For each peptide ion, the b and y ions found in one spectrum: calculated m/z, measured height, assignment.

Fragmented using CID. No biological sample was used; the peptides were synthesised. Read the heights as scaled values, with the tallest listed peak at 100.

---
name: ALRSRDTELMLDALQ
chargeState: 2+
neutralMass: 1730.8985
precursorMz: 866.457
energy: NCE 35
peaks:
  - {mz: 260.16, intensity: 1, ann: "y2"}
  - {mz: 331.20, intensity: 1, ann: "y3"}
  - {mz: 341.23, intensity: 1, ann: "b3"}
  - {mz: 428.26, intensity: 1, ann: "b4"}
  - {mz: 446.22, intensity: 1, ann: "y4"}
  - {mz: 465.24, intensity: 1, ann: "b8²⁺"}
  - {mz: 521.79, intensity: 1, ann: "b9²⁺"}
  - {mz: 559.31, intensity: 1, ann: "y5"}
  - {mz: 584.36, intensity: 1, ann: "b5"}
  - {mz: 587.31, intensity: 3, ann: "b10²⁺"}
  - {mz: 643.85, intensity: 4, ann: "b11²⁺"}
  - {mz: 652.83, intensity: 3, ann: "y11²⁺"}
  - {mz: 690.35, intensity: 1, ann: "y6"}
  - {mz: 696.35, intensity: 1, ann: "y12²⁺"}
  - {mz: 699.39, intensity: 6, ann: "b6"}
  - {mz: 701.36, intensity: 100, ann: "b12²⁺"}
  - {mz: 736.88, intensity: 7, ann: "b13²⁺"}
  - {mz: 774.40, intensity: 3, ann: "y13²⁺"}
  - {mz: 793.42, intensity: 13, ann: "b14²⁺"}
  - {mz: 800.44, intensity: 1, ann: "b7"}
  - {mz: 803.43, intensity: 2, ann: "y7"}

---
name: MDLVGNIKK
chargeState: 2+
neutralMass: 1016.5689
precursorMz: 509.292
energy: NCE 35
peaks:
  - {mz: 147.11, intensity: 2, ann: "y1"}
  - {mz: 247.07, intensity: 31, ann: "b2"}
  - {mz: 251.67, intensity: 1, ann: "y4²⁺"}
  - {mz: 275.21, intensity: 4, ann: "y2"}
  - {mz: 280.18, intensity: 1, ann: "y5²⁺"}
  - {mz: 329.72, intensity: 1, ann: "y6²⁺"}
  - {mz: 360.16, intensity: 44, ann: "b3"}
  - {mz: 386.26, intensity: 57, ann: "y7²⁺"}
  - {mz: 388.29, intensity: 3, ann: "y3"}
  - {mz: 436.24, intensity: 1, ann: "b8²⁺"}
  - {mz: 443.77, intensity: 20, ann: "y8²⁺"}
  - {mz: 459.23, intensity: 8, ann: "b4"}
  - {mz: 502.33, intensity: 3, ann: "y4"}
  - {mz: 516.25, intensity: 1, ann: "b5"}
  - {mz: 559.36, intensity: 100, ann: "y5"}
  - {mz: 630.29, intensity: 2, ann: "b6"}
  - {mz: 658.42, intensity: 60, ann: "y6"}
  - {mz: 743.38, intensity: 9, ann: "b7"}
  - {mz: 771.51, intensity: 44, ann: "y7"}
  - {mz: 871.47, intensity: 4, ann: "b8"}
  - {mz: 886.54, intensity: 23, ann: "y8"}

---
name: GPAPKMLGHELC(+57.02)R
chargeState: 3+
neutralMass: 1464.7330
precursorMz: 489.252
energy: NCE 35
peaks:
  - {mz: 155.08, intensity: 5, ann: "b2"}
  - {mz: 175.12, intensity: 2, ann: "y1"}
  - {mz: 226.12, intensity: 9, ann: "b3"}
  - {mz: 226.14, intensity: 9, ann: "b5²⁺"}
  - {mz: 289.14, intensity: 1, ann: "y4²⁺"}
  - {mz: 291.66, intensity: 1, ann: "b6²⁺"}
  - {mz: 323.17, intensity: 1, ann: "b4"}
  - {mz: 335.15, intensity: 3, ann: "y2"}
  - {mz: 348.20, intensity: 1, ann: "b7²⁺"}
  - {mz: 357.67, intensity: 14, ann: "y5²⁺"}
  - {mz: 386.18, intensity: 5, ann: "y6²⁺"}
  - {mz: 442.72, intensity: 1, ann: "y7²⁺"}
  - {mz: 445.24, intensity: 18, ann: "b9²⁺"}
  - {mz: 448.23, intensity: 18, ann: "y3"}
  - {mz: 451.27, intensity: 2, ann: "b5"}
  - {mz: 508.24, intensity: 5, ann: "y8²⁺"}
  - {mz: 509.76, intensity: 9, ann: "b10²⁺"}
  - {mz: 566.30, intensity: 3, ann: "b11²⁺"}
  - {mz: 572.29, intensity: 5, ann: "y9²⁺"}
  - {mz: 577.28, intensity: 25, ann: "y4"}
  - {mz: 582.31, intensity: 2, ann: "b6"}
  - {mz: 620.82, intensity: 100, ann: "y10²⁺"}
  - {mz: 646.32, intensity: 3, ann: "b12²⁺"}
  - {mz: 656.34, intensity: 41, ann: "y11²⁺"}
  - {mz: 695.39, intensity: 3, ann: "b7"}
  - {mz: 714.34, intensity: 2, ann: "y5"}
  - {mz: 752.41, intensity: 7, ann: "b8"}
  - {mz: 771.36, intensity: 4, ann: "y6"}
  - {mz: 884.44, intensity: 1, ann: "y7"}
  - {mz: 889.47, intensity: 1, ann: "b9"}
  - {mz: 1015.48, intensity: 2, ann: "y8"}
  - {mz: 1018.51, intensity: 1, ann: "b10"}
  - {mz: 1131.60, intensity: 1, ann: "b11"}

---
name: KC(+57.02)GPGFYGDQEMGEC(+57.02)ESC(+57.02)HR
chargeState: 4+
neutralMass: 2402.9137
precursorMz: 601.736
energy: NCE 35
peaks:
  - {mz: 175.12, intensity: 1, ann: "y1"}
  - {mz: 187.09, intensity: 1, ann: "y4³⁺"}
  - {mz: 222.11, intensity: 1, ann: "b4²⁺"}
  - {mz: 230.10, intensity: 1, ann: "y5³⁺"}
  - {mz: 280.12, intensity: 1, ann: "y4²⁺"}
  - {mz: 283.44, intensity: 1, ann: "y6³⁺"}
  - {mz: 289.13, intensity: 1, ann: "b2"}
  - {mz: 312.18, intensity: 1, ann: "y2"}
  - {mz: 324.15, intensity: 4, ann: "b6²⁺"}
  - {mz: 326.46, intensity: 1, ann: "y7³⁺"}
  - {mz: 344.65, intensity: 1, ann: "y5²⁺"}
  - {mz: 345.46, intensity: 1, ann: "y8³⁺"}
  - {mz: 346.15, intensity: 2, ann: "b3"}
  - {mz: 389.14, intensity: 2, ann: "y9³⁺"}
  - {mz: 405.68, intensity: 17, ann: "b7²⁺"}
  - {mz: 424.66, intensity: 2, ann: "y6²⁺"}
  - {mz: 432.16, intensity: 1, ann: "y10³⁺"}
  - {mz: 434.19, intensity: 8, ann: "b8²⁺"}
  - {mz: 443.21, intensity: 1, ann: "b4"}
  - {mz: 472.21, intensity: 1, ann: "y3"}
  - {mz: 474.84, intensity: 6, ann: "y11³⁺"}
  - {mz: 489.18, intensity: 2, ann: "y7²⁺"}
  - {mz: 491.71, intensity: 11, ann: "b9²⁺"}
  - {mz: 500.23, intensity: 8, ann: "b5"}
  - {mz: 513.19, intensity: 6, ann: "y12³⁺"}
  - {mz: 517.69, intensity: 15, ann: "y8²⁺"}
  - {mz: 532.19, intensity: 16, ann: "y13³⁺"}
  - {mz: 555.74, intensity: 7, ann: "b10²⁺"}
  - {mz: 559.24, intensity: 7, ann: "y4"}
  - {mz: 583.21, intensity: 35, ann: "y9²⁺"}
  - {mz: 586.55, intensity: 26, ann: "y14³⁺"}
  - {mz: 620.26, intensity: 7, ann: "b11²⁺"}
  - {mz: 647.30, intensity: 42, ann: "b6"}
  - {mz: 647.73, intensity: 42, ann: "y10²⁺"}
  - {mz: 688.28, intensity: 2, ann: "y5"}
  - {mz: 705.94, intensity: 4, ann: "y18³⁺"}
  - {mz: 711.76, intensity: 16, ann: "y11²⁺"}
  - {mz: 714.29, intensity: 2, ann: "b13²⁺"}
  - {mz: 759.28, intensity: 3, ann: "y19³⁺"}
  - {mz: 769.28, intensity: 21, ann: "y12²⁺"}
  - {mz: 778.81, intensity: 1, ann: "b14²⁺"}
  - {mz: 797.79, intensity: 100, ann: "y13²⁺"}
  - {mz: 810.36, intensity: 15, ann: "b7"}
  - {mz: 848.31, intensity: 1, ann: "y6"}
  - {mz: 858.83, intensity: 1, ann: "b15²⁺"}
  - {mz: 867.38, intensity: 3, ann: "b8"}
  - {mz: 879.32, intensity: 22, ann: "y14²⁺"}
  - {mz: 923.35, intensity: 1, ann: "b16²⁺"}
  - {mz: 952.85, intensity: 1, ann: "y15²⁺"}
  - {mz: 966.86, intensity: 1, ann: "b17²⁺"}
  - {mz: 977.36, intensity: 1, ann: "y7"}
  - {mz: 981.36, intensity: 1, ann: "y16²⁺"}
  - {mz: 982.41, intensity: 2, ann: "b9"}
  - {mz: 1029.89, intensity: 1, ann: "y17²⁺"}
  - {mz: 1034.38, intensity: 1, ann: "y8"}
  - {mz: 1046.88, intensity: 1, ann: "b18²⁺"}
  - {mz: 1058.40, intensity: 1, ann: "y18²⁺"}
  - {mz: 1110.47, intensity: 1, ann: "b10"}
  - {mz: 1115.41, intensity: 1, ann: "b19²⁺"}
  - {mz: 1165.42, intensity: 1, ann: "y9"}
  - {mz: 1239.51, intensity: 1, ann: "b11"}
  - {mz: 1422.52, intensity: 1, ann: "y11"}

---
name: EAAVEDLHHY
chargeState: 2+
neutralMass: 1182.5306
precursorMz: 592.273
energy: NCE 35
peaks:
  - {mz: 182.08, intensity: 2, ann: "y1"}
  - {mz: 201.09, intensity: 6, ann: "b2"}
  - {mz: 272.12, intensity: 13, ann: "b3"}
  - {mz: 319.14, intensity: 14, ann: "y2"}
  - {mz: 342.66, intensity: 1, ann: "y5²⁺"}
  - {mz: 371.19, intensity: 7, ann: "b4"}
  - {mz: 407.18, intensity: 4, ann: "y6²⁺"}
  - {mz: 456.20, intensity: 18, ann: "y3"}
  - {mz: 456.71, intensity: 24, ann: "y7²⁺"}
  - {mz: 492.23, intensity: 49, ann: "y8²⁺"}
  - {mz: 500.24, intensity: 4, ann: "b5"}
  - {mz: 501.74, intensity: 22, ann: "b9²⁺"}
  - {mz: 527.75, intensity: 15, ann: "y9²⁺"}
  - {mz: 569.28, intensity: 20, ann: "y4"}
  - {mz: 615.26, intensity: 3, ann: "b6"}
  - {mz: 684.31, intensity: 47, ann: "y5"}
  - {mz: 728.35, intensity: 3, ann: "b7"}
  - {mz: 813.35, intensity: 100, ann: "y6"}
  - {mz: 865.41, intensity: 6, ann: "b8"}
  - {mz: 912.42, intensity: 30, ann: "y7"}
  - {mz: 983.46, intensity: 16, ann: "y8"}
  - {mz: 1002.46, intensity: 4, ann: "b9"}
  - {mz: 1054.50, intensity: 1, ann: "y9"}

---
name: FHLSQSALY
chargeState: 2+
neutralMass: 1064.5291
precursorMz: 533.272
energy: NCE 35
peaks:
  - {mz: 182.08, intensity: 35, ann: "y1"}
  - {mz: 243.13, intensity: 7, ann: "b4²⁺"}
  - {mz: 285.13, intensity: 2, ann: "b2"}
  - {mz: 295.17, intensity: 22, ann: "y2"}
  - {mz: 350.67, intensity: 1, ann: "b6²⁺"}
  - {mz: 366.20, intensity: 2, ann: "y3"}
  - {mz: 386.19, intensity: 6, ann: "b7²⁺"}
  - {mz: 398.22, intensity: 4, ann: "b3"}
  - {mz: 442.73, intensity: 71, ann: "b8²⁺"}
  - {mz: 453.23, intensity: 5, ann: "y4"}
  - {mz: 459.74, intensity: 1, ann: "y8²⁺"}
  - {mz: 485.25, intensity: 2, ann: "b4"}
  - {mz: 581.29, intensity: 1, ann: "y5"}
  - {mz: 613.31, intensity: 7, ann: "b5"}
  - {mz: 668.33, intensity: 2, ann: "y6"}
  - {mz: 700.34, intensity: 4, ann: "b6"}
  - {mz: 771.38, intensity: 39, ann: "b7"}
  - {mz: 781.41, intensity: 2, ann: "y7"}
  - {mz: 884.46, intensity: 100, ann: "b8"}
  - {mz: 918.47, intensity: 1, ann: "y8"}